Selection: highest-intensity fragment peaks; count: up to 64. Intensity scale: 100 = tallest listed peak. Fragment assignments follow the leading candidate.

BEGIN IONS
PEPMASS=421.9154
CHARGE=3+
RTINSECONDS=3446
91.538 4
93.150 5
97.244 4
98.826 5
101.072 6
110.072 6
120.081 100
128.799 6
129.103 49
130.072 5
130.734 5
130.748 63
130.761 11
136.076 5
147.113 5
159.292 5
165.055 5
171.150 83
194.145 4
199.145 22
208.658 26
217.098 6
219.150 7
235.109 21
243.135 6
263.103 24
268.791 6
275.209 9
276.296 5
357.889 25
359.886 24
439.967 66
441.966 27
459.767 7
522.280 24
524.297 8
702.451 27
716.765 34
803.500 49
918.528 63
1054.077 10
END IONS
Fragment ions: 101.072 is Imm-Q | 120.081 is Imm-F | 129.103 is y1-H2O | 147.113 is y1 | 171.150 is a2 | 199.145 is b2 | 235.109 is internal FD-CO | 263.103 is internal FD | 275.209 is y2 | 459.767 is y8(2+) | 524.297 is y9-H2O(2+) | 702.451 is y6 | 803.500 is y7 | 918.528 is y8
Best match: VVFDTSLQVKK
Probability correct: 0.99
Formula: C58H98N14O17
Error: +0.7 ppm
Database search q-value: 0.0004
From protein: 5'-AMP-activated protein kinase subunit gamma-1 (PRKAG1, P54619)
Organism: Homo sapiens
Observed mass: 1262.724 Da

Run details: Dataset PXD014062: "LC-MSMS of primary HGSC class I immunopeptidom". Sampled organism(s): Homo sapiens. Experimental condition: material: ovarian tumor tissue; clinical group: high-grade serous ovarian carcinoma; extract: MHC class I immunoprecipitated peptides (W6/32). Proteolytic digestion was not part of the sample preparation. Instrument | Q Exactive HF.